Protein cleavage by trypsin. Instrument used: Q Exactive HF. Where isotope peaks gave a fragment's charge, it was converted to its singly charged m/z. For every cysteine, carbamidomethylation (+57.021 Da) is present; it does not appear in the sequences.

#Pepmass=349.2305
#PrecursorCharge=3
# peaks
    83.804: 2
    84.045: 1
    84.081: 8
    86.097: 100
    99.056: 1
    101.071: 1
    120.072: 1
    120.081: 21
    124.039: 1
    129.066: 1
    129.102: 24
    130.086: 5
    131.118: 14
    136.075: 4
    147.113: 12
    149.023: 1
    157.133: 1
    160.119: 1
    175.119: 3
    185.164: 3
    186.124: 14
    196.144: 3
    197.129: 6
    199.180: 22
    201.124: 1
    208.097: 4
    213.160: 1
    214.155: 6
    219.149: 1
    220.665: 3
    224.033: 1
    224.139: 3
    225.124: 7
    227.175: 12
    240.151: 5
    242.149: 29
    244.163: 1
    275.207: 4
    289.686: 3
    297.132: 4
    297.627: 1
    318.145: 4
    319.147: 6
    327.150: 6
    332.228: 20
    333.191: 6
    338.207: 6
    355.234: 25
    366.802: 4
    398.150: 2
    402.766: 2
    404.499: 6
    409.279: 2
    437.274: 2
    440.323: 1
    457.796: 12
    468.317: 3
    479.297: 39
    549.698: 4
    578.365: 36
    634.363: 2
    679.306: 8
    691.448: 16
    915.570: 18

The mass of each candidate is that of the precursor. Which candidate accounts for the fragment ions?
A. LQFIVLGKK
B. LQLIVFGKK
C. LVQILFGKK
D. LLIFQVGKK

B: LQLIVFGKK. Matched b and y ions per candidate: 5 for A, 12 for B, 6 for C and 4 for D.

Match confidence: 0.99
Interpreted peaks:
147.113,y1
275.207,y2
332.228,y3
479.297,y4
240.151,y4^2+
578.365,y5
289.686,y5^2+
691.448,y6
402.766,y7^2+
242.149,b2
355.234,b3
468.317,b4
129.102,y1-18
130.086,y1-17
915.570,y8-17
224.139,b2-18
225.124,b2-17
338.207,b3-17
214.155,a2
440.323,a4
185.164,internal IV-28
186.124,internal GK
199.180,internal LI-28
213.160,internal IV
227.175,internal LI
333.191,internal FGK
84.045,imm(Q-17)
84.081,imm(K-17)
86.097,imm(L/I)
101.071,imm(Q)
120.081,imm(F)